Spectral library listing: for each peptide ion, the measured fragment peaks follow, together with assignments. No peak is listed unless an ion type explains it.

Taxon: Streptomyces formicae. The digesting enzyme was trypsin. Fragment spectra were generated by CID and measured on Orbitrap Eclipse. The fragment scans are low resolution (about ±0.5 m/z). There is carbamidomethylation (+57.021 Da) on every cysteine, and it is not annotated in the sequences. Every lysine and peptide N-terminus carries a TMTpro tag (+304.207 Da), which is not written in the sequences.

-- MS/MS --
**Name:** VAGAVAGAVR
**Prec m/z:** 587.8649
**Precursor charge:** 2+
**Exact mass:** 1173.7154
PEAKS
[376.2, 21.5] "a1"
[404.3, 63.4] "b1"
[473.3, 8.7] "y5"
[475.2, 26.6] "b2"
[572.4, 6.8] "y6"
[578.8, 39.2] "precursor-H2O++"
[603.2, 10.8] "b4"
[700.4, 28.6] "y8"
[702.4, 21.3] "b5"
[771.5, 100.0] "y9"
[772.5, 10.8] "y9 iso1"
[773.4, 14.9] "b6"
[830.5, 7.8] "b7"
[901.5, 23.4] "b8"
[1000.6, 30.4] "b9"
[1001.5, 5.4] "b9 iso1"
Chance of being right: 0.99

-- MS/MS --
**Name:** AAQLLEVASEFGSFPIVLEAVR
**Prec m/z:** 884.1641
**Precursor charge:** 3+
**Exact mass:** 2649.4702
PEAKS
[474.3, 12.4] "y4"
[587.3, 18.8] "y5"
[594.3, 9.5] "y11++"
[658.8, 12.7] "y12-H2O++ or b10++"
[686.5, 7.9] "y6"
[688.4, 11.0] "b4"
[732.4, 38.6] "y13++ or b11++"
[760.9, 33.5] "b12++"
[795.4, 12.6] "b13-H2O++"
[804.4, 18.4] "b13++"
[868.9, 20.1] "b14-H2O++"
[896.6, 100.0] "y8"
[897.6, 72.1] "y8 iso1"
[930.5, 14.0] "b6"
[931.5, 7.8] "b6 iso1"
[1029.6, 12.6] "b7"
[1030.6, 8.7] "b7 iso1"
[1033.1, 18.9] "b17++"
[1043.6, 37.3] "y9"
[1089.6, 18.0] "b18++"
[1100.7, 15.7] "b8"
[1101.6, 12.5] "b8 iso1"
[1130.6, 27.2] "y10"
[1169.7, 8.0] "b9-H2O or y11-H2O"
[1187.6, 38.6] "y11 or b9"
[1239.1, 17.5] "b21++"
[1316.8, 13.8] "b10"
[1317.7, 15.1] "y12-NH3"
[1334.8, 19.2] "y12"
Chance of being right: 0.99

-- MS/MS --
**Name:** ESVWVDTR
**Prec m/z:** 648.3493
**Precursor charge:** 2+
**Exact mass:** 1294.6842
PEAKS
[276.1, 45.8] "y2"
[434.3, 3.9] "b1"
[620.4, 6.2] "b3"
[621.5, 1.3] "b3 iso1"
[639.4, 7.5] "precursor-H2O++"
[806.4, 4.7] "b4"
[862.5, 3.9] "y7"
[905.5, 4.5] "b5"
[1020.5, 100.0] "b6"
[1021.5, 9.3] "b6 iso1"
Chance of being right: 0.99

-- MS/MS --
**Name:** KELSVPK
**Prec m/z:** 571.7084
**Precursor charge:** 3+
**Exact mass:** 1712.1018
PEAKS
[433.8, 16.8] "b2++"
[451.3, 12.9] "y1"
[452.3, 3.2] "y1 iso1"
[490.4, 28.2] "b3++"
[524.9, 17.0] "b4-H2O++"
[533.9, 51.2] "b4++"
[548.4, 100.0] "y2"
[549.4, 14.3] "y2 iso1"
[583.4, 64.1] "b5++"
[631.7, 14.0] "b6++"
[647.5, 6.9] "y3"
[734.5, 14.4] "y4"
[735.5, 2.9] "y4 iso1"
[847.5, 6.6] "y5"
[1165.7, 9.1] "b5"
[1166.8, 4.4] "b5 iso1"
Chance of being right: 0.99

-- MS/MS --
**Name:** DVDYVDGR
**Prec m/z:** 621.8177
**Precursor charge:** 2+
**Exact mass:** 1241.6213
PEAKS
[232.1, 36.1] "y2"
[420.2, 12.2] "b1"
[519.3, 2.2] "b2"
[609.3, 48.0] "y5"
[610.2, 3.2] "y5 iso1"
[612.9, 18.2] "precursor-H2O++"
[634.4, 46.3] "b3"
[635.3, 1.8] "b3 iso1"
[797.5, 5.9] "b4"
[823.4, 12.7] "y7"
[824.3, 2.1] "y7 iso1"
[896.5, 6.9] "b5"
[1011.6, 100.0] "b6"
[1012.6, 8.4] "b6 iso1"
[1068.5, 4.4] "b7"
Chance of being right: 0.99